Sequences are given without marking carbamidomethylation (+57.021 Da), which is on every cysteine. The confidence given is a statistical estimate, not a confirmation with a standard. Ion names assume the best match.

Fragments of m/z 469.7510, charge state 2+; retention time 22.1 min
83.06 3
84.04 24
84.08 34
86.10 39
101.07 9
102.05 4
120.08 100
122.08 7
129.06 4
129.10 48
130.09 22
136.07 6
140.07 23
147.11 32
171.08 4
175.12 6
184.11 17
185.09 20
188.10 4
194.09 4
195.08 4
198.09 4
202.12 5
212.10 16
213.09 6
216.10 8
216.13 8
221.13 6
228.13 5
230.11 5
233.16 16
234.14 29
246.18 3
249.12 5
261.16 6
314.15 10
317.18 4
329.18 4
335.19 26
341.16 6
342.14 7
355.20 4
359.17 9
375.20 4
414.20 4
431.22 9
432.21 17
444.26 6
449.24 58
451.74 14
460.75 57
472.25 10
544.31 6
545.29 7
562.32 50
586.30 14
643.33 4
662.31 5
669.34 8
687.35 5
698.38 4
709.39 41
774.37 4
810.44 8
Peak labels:
147.11: y(1)
234.14: y(2)
335.19: y(3)
449.24: y(4)
562.32: y(5)
709.39: y(6)
355.20: y(6)^2+
810.44: y(7)
230.11: b(2)
129.10: y(1)-18
130.09: y(1)-17
216.13: y(2)-18
317.18: y(3)-18
431.22: y(4)-18
432.21: y(4)-17
544.31: y(5)-18
545.29: y(5)-17
212.10: b(2)-18
213.09: b(2)-17
359.17: b(3)-18
472.25: b(4)-18
586.30: b(5)-18
687.35: b(6)-18
774.37: b(7)-18
101.07: a(1)
202.12: a(2)
460.75: prec-18^2+
188.10: internal-NT-28
198.09: internal-NT-18
216.10: internal-NT
221.13: internal-TF-28
228.13: internal-LN
233.16: internal-FL-28
249.12: internal-TF
261.16: internal-FL
329.18: internal-LNT
375.20: internal-FLN
84.04: immonium Q-17
84.08: immonium K-17
86.10: immonium L/I
120.08: immonium F
Rank 1: QTFLNTSK [0.99]
Modifications: none
Elemental formula: C41H67N11O14
Calculated monoisotopic mass: 937.4869 Da
Mass error: +0.6 ppm
Explained intensity: 82%
Cleavages seen: 7 of 7
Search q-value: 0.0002
Protein match: Ras- protein RABH1b (KIW84_042379, A0A9D5ATB4)
Protein's organism: Pisum sativum

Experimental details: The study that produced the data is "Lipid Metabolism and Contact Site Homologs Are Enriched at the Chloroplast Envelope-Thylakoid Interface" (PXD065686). The sample under study is from Lathyrus oleraceus. enzyme=trypsin. Mass spectrometer used: Orbitrap Eclipse.